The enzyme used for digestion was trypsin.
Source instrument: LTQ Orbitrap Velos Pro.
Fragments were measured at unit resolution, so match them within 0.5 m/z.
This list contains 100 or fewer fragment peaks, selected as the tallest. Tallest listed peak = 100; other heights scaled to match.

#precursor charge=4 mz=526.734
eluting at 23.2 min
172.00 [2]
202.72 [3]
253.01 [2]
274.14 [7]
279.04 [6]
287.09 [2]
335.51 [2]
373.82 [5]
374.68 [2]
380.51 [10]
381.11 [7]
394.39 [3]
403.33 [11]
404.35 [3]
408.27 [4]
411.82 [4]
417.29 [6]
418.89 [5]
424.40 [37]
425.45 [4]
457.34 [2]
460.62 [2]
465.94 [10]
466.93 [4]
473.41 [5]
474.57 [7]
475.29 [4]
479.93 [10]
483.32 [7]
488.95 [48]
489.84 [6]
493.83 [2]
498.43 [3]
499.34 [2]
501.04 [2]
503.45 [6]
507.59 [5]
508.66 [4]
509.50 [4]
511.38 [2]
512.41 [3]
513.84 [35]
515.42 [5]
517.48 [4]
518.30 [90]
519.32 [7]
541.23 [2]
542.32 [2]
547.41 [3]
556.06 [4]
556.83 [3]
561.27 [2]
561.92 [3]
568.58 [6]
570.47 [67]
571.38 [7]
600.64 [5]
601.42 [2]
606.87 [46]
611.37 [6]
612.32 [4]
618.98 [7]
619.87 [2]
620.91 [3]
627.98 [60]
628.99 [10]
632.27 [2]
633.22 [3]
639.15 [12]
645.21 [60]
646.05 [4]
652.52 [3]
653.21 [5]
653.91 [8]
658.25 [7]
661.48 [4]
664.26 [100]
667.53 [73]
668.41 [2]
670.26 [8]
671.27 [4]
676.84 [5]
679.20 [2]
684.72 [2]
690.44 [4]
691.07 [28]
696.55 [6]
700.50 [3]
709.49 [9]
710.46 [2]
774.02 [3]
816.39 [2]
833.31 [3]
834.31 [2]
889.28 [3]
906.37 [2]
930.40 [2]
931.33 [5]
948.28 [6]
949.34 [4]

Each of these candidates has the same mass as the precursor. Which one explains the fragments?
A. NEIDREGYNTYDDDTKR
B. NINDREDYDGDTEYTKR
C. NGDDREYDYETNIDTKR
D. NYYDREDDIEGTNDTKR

Chosen: C (NGDDREYDYETNIDTKR).

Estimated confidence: firm
Annotation: [(287.09, "b3"), (380.51, "y9(3+)"), (424.40, "y7(2+)"), (479.93, "y8-H2O(2+)"), (488.95, "y8(2+)"), (570.47, "y9(2+)"), (606.87, "y14(3+)"), (627.98, "y10(2+)"), (639.15, "y15-H2O(3+)"), (645.21, "y15(3+)"), (664.26, "y16(3+)"), (670.26, "b6-NH3"), (671.27, "b6-NH3 isotope"), (709.49, "y11(2+)")]